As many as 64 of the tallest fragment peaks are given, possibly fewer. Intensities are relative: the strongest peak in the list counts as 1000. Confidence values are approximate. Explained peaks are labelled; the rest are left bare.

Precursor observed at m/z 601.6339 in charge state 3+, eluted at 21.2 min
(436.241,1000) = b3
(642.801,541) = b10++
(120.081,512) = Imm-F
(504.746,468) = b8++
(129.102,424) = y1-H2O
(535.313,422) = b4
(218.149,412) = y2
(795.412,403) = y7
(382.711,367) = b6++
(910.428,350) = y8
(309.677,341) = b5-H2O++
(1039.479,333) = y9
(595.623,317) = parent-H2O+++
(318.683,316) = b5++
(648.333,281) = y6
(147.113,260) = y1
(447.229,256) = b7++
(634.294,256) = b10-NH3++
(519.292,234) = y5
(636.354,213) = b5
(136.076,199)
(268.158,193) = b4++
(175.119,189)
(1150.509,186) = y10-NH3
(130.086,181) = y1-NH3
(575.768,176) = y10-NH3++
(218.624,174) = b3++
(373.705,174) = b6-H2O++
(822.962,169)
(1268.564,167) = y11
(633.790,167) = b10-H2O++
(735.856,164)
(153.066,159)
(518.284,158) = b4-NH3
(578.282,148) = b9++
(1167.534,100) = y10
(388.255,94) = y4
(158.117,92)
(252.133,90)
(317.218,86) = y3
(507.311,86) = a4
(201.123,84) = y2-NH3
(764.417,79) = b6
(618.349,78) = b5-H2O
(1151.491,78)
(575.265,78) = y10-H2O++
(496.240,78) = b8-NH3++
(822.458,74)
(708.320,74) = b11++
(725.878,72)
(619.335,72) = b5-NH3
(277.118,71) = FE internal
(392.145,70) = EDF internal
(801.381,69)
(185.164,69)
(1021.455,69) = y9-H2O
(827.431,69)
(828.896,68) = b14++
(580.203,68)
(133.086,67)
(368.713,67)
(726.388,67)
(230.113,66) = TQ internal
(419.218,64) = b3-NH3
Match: (carb)-RVHVTQEDFEMAVAK
Conf.: confident
Chemical formula: C77H123N23O25S; Calculated monoisotopic mass: 1801.8781 Da; Precursor error: +1.0 ppm; Share of listed intensity explained: 86%; Bonds covered: 12 of 14; Protein's organism: Homo sapiens; Observed mass: 1801.880 Da; Stretches of unproven order: R1-H3

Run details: Sample origin: Homo sapiens. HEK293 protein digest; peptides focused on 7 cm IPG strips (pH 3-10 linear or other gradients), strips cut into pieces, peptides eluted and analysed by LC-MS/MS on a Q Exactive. Recorded for this sample: run type: fraction series; strain: HEK293; material: cells; fraction: 07. Proteolysis was carried out with trypsin. Acquired with HCD fragmentation.